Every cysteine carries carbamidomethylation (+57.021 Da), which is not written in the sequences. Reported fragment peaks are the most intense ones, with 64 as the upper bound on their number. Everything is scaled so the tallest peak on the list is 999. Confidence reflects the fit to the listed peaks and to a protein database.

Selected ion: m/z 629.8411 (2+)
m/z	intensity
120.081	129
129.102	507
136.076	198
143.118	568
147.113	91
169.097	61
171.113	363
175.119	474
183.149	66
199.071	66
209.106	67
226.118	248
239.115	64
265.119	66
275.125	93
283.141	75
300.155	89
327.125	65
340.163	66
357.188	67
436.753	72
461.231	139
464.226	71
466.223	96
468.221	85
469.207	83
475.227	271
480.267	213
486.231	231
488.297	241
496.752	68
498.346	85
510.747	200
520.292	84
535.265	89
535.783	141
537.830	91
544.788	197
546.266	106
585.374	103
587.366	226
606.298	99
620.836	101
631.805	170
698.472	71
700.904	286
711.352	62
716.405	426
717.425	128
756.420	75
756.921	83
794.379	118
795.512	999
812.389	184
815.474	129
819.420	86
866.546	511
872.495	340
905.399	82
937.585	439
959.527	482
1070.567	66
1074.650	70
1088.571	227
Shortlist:
* GLESGVEVGQKR [99%]
Chemical formula: C52H91N17O19; Cleavages seen: 8 of 11; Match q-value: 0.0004; Specificity: one end was not made by the enzyme; Stretches of unproven order: G1-L2, G9-K11
Ion assignments: 143.118: a2; 171.113: b2; 175.119: y1; 300.155: b3; 436.753: y8++; 480.267: y9++; 488.297: y4; 535.783: y10-H2O++; 544.788: y10++; 587.366: y5; 620.836: precursor-H2O++; 716.405: y6; 815.474: y7; 872.495: y8; 959.527: y9; 1070.567: y10-H2O; 1088.571: y10

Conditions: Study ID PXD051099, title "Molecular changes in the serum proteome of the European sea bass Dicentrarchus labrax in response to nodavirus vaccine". The biological source of the sample is Dicentrarchus labrax. The study characterises the serum proteome of European sea bass by shotgun proteomics and compares serum from fish vaccinated against red-spotted grouper nervous necrosis nodavirus (RGNNV) with serum from unvaccinated fish. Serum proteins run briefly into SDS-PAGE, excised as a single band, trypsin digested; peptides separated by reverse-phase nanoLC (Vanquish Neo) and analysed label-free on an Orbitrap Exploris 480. Recorded for this sample: material: blood serum. Proteolysis: trypsin. Measurements were performed with Orbitrap Exploris 480 as the instrument.